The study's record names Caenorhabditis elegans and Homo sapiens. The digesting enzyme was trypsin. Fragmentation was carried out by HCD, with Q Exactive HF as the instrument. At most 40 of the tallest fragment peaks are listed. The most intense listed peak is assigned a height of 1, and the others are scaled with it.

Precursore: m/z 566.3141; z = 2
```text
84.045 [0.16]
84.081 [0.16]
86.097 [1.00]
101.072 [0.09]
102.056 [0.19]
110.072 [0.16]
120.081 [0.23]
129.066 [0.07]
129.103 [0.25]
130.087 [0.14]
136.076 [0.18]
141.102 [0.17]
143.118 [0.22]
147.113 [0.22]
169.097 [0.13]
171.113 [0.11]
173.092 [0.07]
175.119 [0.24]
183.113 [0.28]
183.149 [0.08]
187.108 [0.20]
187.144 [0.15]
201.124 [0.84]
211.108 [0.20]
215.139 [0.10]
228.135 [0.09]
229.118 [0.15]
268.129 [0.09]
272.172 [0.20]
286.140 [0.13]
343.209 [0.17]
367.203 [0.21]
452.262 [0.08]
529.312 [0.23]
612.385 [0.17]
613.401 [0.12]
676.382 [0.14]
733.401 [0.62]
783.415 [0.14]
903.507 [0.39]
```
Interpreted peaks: immonium E-H2O at 84.045, immonium L/I at 86.097, a1 at 102.056, immonium F at 120.081, AP-CO internal at 141.102, GL-CO internal at 143.118, AP internal at 169.097, GL internal at 171.113, y1 at 175.119, a2 at 201.124, b2-H2O at 211.108, GLG internal at 228.135, b2 at 229.118, b3-H2O at 268.129, y2 at 272.172, b3 at 286.140, y3 at 343.209, y6++ at 367.203, y8++ at 452.262, y4 at 529.312, y5 at 676.382, y6 at 733.401, y8 at 903.507
Candidate peptides:
* EVGLGFK[Carboxymethyl]APR - 75%
Precursor neutral mass: 1130.614 Da